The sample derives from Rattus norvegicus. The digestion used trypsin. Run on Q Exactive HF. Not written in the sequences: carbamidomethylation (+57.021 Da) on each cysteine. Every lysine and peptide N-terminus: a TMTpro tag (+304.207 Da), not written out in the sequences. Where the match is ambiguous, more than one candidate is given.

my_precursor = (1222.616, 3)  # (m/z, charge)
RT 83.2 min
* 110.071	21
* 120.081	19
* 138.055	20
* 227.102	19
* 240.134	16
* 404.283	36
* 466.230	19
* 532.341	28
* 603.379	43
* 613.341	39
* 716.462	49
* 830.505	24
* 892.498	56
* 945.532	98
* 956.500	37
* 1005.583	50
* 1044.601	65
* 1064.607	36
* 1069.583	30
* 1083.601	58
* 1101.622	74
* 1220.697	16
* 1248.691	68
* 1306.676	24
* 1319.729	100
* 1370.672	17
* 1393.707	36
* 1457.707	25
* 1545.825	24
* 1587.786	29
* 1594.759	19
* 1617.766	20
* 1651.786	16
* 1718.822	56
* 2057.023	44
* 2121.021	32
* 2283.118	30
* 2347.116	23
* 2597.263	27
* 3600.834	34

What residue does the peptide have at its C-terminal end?
That is arginine (R).

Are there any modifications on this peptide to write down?
Reportable modification: yes; oxidation on M26.

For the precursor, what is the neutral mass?
By the relation M = (m/z − 1.00728) × 3, M is 3664.826 Da.

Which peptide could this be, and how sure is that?
VQALNDVGFAPEPAAVMGHSGEDLPM[+15.9949]VAPGNVR [confident, 99%]

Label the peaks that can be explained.
- immonium H, 110.071
- immonium F, 120.081
- int PE, 227.102
- int PAA, 240.134
- b(1), 404.283
- int PEPAA, 466.230
- b(2), 532.341
- b(3), 603.379
- y(6), 613.341
- b(4), 716.462
- b(5), 830.505
- y(9)-CH4SO, 892.498
- b(6), 945.532
- y(9), 956.500
- y(10)-CH4SO, 1005.583
- b(7), 1044.601
- y(10), 1069.583
- b(8), 1101.622
- a(9), 1220.697
- b(9), 1248.691
- y(13)-CH4SO, 1306.676
- b(10), 1319.729
- y(13), 1370.672
- y(14)-CH4SO, 1393.707
- y(14), 1457.707
- b(12), 1545.825
- y(16)-CH4SO, 1587.786
- y(15), 1594.759
- y(16), 1651.786
- y(17)-CH4SO, 1718.822
- y(21)-CH4SO, 2057.023
- y(21), 2121.021
- y(23)-CH4SO, 2283.118
- y(23), 2347.116
- b(23), 2597.263

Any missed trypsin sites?
Zero missed sites.

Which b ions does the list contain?
b1, b2, b3, b4, b5, b6, b7, b8, b9, b10, b12 and b23.

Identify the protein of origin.
Neuronal cell adhesion molecule (Nrcam, P97686), residues 821 to 853; the same sequence is also encoded elsewhere (other genes: 4).